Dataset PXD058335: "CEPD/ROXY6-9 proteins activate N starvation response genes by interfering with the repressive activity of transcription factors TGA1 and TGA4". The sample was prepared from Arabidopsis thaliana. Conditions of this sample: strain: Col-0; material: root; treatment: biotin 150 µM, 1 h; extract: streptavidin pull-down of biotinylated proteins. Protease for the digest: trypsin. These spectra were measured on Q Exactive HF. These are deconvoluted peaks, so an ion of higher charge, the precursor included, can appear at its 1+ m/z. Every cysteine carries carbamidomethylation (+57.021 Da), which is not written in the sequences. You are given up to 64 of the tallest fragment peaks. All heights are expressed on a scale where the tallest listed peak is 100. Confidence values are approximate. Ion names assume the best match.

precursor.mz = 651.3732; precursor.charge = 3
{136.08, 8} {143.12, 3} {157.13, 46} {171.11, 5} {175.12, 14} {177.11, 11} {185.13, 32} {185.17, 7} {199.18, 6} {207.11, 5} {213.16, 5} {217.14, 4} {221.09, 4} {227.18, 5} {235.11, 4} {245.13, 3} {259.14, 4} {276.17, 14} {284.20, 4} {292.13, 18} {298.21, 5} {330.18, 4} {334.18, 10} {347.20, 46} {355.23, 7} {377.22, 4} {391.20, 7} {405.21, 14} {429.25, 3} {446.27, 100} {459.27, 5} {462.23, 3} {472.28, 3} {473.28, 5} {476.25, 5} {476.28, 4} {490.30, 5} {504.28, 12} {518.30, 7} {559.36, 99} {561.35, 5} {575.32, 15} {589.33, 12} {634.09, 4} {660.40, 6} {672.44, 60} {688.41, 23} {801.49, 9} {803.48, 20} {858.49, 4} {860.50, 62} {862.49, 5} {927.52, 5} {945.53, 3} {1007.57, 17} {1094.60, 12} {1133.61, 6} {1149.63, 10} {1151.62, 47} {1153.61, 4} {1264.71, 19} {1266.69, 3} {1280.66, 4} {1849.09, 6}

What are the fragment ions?
ion	m/z
y1 +R	175.12
y2 +T	276.17
y3 +A	347.20
y4 +V	446.27
y5 +L	559.36
y6 +L	672.44
y7 +M	803.48
y8 +G	860.50
y9 +F	1007.57
y9^2+	504.28
y10 +S	1094.60
y11 +G	1151.62
y12 +L	1264.71
b2 +AI	185.13
b3 +L	298.21
b4 +G	355.23
b5 +Y	518.30
b6 +A	589.33
b7 +V	688.41
b8 +L	801.49
b12	1149.63
b13 +M	1280.66
y2-NH3	259.14
y3-NH3	330.18
y4-NH3	429.25
y11-H2O	1133.61
a2	157.13
a5	490.30
a7	660.40
int. LG-CO	143.12
int. LG	171.11
int. VL-CO	185.17
int. IL-CO	199.18
int. YA-CO	207.11
int. VL	213.16
int. ML-CO	217.14
int. GY	221.09
int. IL	227.18
int. YA	235.11
int. ML	245.13
int. ILG	284.20
int. GYA	292.13
int. LGY	334.18
int. GYAV	391.20
int. LGYA	405.21
Imm-Y	136.08

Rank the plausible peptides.
AILGYAVLGSFGMLLVATR
Confidence: confident

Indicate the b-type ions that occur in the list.
b2, b3, b4, b5, b6, b7, b8, b12 and b13.

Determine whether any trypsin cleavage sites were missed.
No, none.

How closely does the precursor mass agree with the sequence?
With a calculated m/z of 651.3728, the error comes to +0.7 ppm.

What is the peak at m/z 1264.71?
m/z 1264.71: y12, the last 12 residues (LGSFGMLLVATR), charge 1+.